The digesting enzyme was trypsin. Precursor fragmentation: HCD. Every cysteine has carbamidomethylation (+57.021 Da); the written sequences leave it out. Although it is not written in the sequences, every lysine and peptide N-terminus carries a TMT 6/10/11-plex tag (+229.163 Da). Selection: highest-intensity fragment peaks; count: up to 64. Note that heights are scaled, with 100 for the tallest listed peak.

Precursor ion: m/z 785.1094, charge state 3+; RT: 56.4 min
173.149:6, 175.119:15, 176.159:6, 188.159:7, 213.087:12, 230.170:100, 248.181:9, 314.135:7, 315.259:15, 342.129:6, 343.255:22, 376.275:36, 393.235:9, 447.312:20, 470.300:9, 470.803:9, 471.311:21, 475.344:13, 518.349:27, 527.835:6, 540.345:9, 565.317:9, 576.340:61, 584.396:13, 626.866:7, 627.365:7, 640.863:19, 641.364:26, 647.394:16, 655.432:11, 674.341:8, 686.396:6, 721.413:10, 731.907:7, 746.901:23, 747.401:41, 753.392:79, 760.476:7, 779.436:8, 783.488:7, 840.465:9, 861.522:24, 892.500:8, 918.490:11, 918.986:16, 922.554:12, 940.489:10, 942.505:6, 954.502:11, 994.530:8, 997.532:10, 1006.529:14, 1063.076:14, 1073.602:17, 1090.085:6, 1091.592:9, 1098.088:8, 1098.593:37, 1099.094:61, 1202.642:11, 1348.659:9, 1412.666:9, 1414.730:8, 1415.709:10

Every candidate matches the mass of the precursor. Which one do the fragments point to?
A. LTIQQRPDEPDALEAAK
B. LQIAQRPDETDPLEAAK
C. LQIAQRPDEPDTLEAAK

The peptide is LQIAQRPDEPDTLEAAK (C).

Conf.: confident
Annotation: 230.170 cleaved tag, 314.135 internal PDT, 315.259 a1, 342.129 internal PDE, 343.255 b1, 376.275 y1, 447.312 y2, 470.300 b6^2+, 470.803 b6^2+ isotope, 471.311 b2, 518.349 y3, 576.340 b8^2+, 584.396 b3, 640.863 b9^2+, 641.364 b9^2+ isotope, 647.394 y4, 655.432 b4, 746.901 b11^2+, 747.401 b11^2+ isotope, 760.476 y5, 779.436 precursor-17^3+, 783.488 b5, 861.522 y6, 918.490 b14^2+, 918.986 b14^2+ isotope, 997.532 y16-17^2+, 1073.602 y8, 1202.642 y9, 1414.730 y11